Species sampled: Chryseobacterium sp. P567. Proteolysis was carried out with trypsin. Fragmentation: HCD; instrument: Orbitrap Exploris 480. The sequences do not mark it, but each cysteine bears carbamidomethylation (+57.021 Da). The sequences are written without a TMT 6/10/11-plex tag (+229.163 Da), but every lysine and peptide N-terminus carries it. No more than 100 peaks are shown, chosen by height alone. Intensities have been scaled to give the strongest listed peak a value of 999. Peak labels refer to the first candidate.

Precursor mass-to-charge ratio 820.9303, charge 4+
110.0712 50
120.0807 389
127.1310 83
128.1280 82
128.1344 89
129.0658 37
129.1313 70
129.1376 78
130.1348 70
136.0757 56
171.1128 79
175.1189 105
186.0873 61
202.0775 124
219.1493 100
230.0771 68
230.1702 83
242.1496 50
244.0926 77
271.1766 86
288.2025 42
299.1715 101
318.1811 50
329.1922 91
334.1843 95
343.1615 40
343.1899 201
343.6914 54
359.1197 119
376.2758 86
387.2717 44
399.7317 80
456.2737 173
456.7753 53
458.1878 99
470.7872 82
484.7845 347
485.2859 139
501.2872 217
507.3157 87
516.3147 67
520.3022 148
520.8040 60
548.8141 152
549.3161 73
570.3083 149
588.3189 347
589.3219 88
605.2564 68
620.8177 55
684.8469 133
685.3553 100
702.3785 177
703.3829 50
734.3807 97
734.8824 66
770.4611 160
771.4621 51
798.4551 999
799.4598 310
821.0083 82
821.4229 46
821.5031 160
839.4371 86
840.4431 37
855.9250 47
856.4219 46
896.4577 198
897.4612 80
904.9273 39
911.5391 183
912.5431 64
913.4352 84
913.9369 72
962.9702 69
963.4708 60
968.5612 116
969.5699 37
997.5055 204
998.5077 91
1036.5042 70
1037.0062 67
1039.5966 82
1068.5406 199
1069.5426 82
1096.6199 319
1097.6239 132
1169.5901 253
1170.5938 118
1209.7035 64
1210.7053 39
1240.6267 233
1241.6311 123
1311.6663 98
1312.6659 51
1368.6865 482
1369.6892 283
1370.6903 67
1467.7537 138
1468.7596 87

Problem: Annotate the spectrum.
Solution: 110.07 is imm. H, 120.08 is imm. F, 127.13 is reporter, 128.13 is reporter, 128.13 is reporter, 129.07 is internal-GA, 129.13 is reporter, 129.14 is reporter, 130.13 is reporter, 171.11 is internal-IG, 175.12 is y1+, 186.09 is internal-GAG, 230.08 is internal-DN, 230.17 is tag ion, 242.15 is internal-IGA, 244.09 is internal-NE, 271.18 is y2-NH3+, 288.20 is y2+, 299.17 is internal-IGAG, 318.18 is internal-GLF, 343.16 is internal-NEV, 359.12 is internal-DNE, 387.27 is y3+, 458.19 is internal-VDNE, 501.29 is b3+, 516.31 is y4+, 570.31 is b4-H2O+, 588.32 is b4+, 589.32 is b4+ 13C, 620.82 is y12++, 684.85 is y14++, 702.38 is y6+, 703.38 is y6+ 13C, 734.38 is y15++, 734.88 is y15++ 13C, 770.46 is a6+, 771.46 is a6+ 13C, 798.46 is b6+, 799.46 is b6+ 13C, 839.44 is y7+, 840.44 is y7+ 13C, 855.93 is y17++, 856.42 is y17++ 13C, 896.46 is y8+, 897.46 is y8+ 13C, 911.54 is b7+, 912.54 is b7+ 13C, 913.44 is y18++, 913.94 is y18++ 13C, 962.97 is y19++, 963.47 is y19++ 13C, 968.56 is b8+, 969.57 is b8+ 13C, 997.51 is y9+, 998.51 is y9+ 13C, 1036.50 is y20++, 1037.01 is y20++ 13C, 1039.60 is b9+, 1068.54 is y10+, 1069.54 is y10+ 13C, 1096.62 is b10+, 1097.62 is b10+ 13C, 1169.59 is y11+, 1170.59 is y11+ 13C, 1209.70 is b11+, 1210.71 is b11+ 13C, 1240.63 is y12+, 1241.63 is y12+ 13C, 1311.67 is y13+, 1312.67 is y13+ 13C, 1368.69 is y14+, 1369.69 is y14+ 13C, 1370.69 is y14+ 13C2, 1467.75 is y15+, 1468.76 is y15+ 13C

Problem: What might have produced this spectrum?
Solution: VGDSPIIGAGLFVDNEVGAATATGHGEEVIR (0.99)

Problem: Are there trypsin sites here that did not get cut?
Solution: No.

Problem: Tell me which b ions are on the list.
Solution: b3, b4, b6, b7, b8, b9, b10 and b11.

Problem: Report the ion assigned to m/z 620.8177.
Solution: m/z 620.8177 corresponds to y12++, i.e. the last 12 residues (ATATGHGEEVIR), charge 2+.

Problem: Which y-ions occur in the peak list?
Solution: y1, y2, y3, y4, y6, y7, y8, y9, y10, y11, y12, y13, y14, y15, y17, y18, y19 and y20.